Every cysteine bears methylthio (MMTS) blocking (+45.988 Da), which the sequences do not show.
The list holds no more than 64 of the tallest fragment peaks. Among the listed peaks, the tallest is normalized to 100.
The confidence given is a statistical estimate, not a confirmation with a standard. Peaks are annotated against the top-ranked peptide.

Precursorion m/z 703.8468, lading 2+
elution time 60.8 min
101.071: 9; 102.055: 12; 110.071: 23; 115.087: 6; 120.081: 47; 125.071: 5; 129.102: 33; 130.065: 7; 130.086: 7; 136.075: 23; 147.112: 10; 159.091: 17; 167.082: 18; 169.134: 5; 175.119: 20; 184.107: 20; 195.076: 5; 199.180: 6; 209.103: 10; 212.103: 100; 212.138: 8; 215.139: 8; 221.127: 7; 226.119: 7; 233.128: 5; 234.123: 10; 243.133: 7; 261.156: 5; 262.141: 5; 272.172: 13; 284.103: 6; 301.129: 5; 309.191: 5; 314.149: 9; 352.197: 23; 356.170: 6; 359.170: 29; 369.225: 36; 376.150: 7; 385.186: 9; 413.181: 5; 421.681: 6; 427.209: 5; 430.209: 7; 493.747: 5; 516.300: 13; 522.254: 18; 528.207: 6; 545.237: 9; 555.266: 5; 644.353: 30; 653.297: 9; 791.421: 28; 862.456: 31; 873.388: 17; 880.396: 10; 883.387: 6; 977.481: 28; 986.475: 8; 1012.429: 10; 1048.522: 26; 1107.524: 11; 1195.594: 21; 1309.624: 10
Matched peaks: y1 (175.119); y2 (272.172); y3 (369.225); y4 (516.300); y6 (644.353); y7 (791.421); y8 (862.456); y9 (977.481); y10 (1048.522); y11 (1195.594); y12 (1309.624); b2 (212.103); b3 (359.170); b4 (430.209); b5 (545.237); y3-NH3 (352.197); b2-NH3 (195.076); b4-NH3 (413.181); b5-NH3 (528.207); b9-H2O (873.388); a2 (184.107); Imm-F (120.081)
Possible identities:
#1 PNFADAFGAFPPR: very strong, 99%
Mods: none; Elemental formula: C67H91N17O17; Theoretical neutral mass: 1405.6779 Da; Error: +0.8 ppm; Explained intensity: 57%; Cleavages seen: 11 of 12; Precursor neutral mass: 1405.679 Da

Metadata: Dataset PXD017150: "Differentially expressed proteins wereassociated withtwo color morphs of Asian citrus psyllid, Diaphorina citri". Species of origin: Diaphorina citri. Protease used: trypsin. What were the spectra measured on? Q Exactive.